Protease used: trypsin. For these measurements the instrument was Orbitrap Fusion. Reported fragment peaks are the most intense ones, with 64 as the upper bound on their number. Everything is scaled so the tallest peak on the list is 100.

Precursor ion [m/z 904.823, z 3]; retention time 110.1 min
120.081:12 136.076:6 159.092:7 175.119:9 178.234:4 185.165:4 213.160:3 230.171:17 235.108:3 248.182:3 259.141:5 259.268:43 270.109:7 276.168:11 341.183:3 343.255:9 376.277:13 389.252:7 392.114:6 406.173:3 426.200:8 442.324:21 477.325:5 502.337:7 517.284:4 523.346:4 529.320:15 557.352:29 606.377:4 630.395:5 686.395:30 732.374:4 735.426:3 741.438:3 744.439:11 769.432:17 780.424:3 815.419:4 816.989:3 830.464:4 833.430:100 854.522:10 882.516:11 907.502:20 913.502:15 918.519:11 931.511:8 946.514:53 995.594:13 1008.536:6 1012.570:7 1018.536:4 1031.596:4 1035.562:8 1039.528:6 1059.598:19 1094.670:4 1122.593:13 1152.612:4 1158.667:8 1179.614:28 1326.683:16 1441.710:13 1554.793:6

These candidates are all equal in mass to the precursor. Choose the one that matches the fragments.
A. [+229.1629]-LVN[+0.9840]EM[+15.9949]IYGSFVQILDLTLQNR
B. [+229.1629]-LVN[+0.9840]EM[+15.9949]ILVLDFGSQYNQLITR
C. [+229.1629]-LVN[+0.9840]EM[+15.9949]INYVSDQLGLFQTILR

[+229.1629]-LVN[+0.9840]EM[+15.9949]ILVLDFGSQYNQLITR, option B. b and y ions matched: 8 for A, 21 for B and 9 for C.

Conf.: 0.99
Peak labels: 120.081 F immonium, 136.076 Y immonium, 175.119 y1, 185.165 internal LV-CO, 213.160 internal LV, 230.171 cleaved tag, 259.141 y2-NH3, 276.168 y2, 343.255 b1, 389.252 y3, 392.114 internal N[+0.9840]EM[+15.9949], 406.173 internal QYN, 442.324 b2, 502.337 y4, 557.352 b3, 630.395 y5, 686.395 b4, 744.439 y6, 769.432 b5-CH4SO, 815.419 b5-H2O, 833.430 b5, 882.516 b6-CH4SO, 907.502 y7, 918.519 a6, 931.511 y16-H2O++, 946.514 b6, 995.594 b7-CH4SO, 1018.536 y8-NH3, 1035.562 y8, 1059.598 b7, 1094.670 b8-CH4SO, 1122.593 y9, 1158.667 b8, 1179.614 y10, 1326.683 y11, 1441.710 y12, 1554.793 y13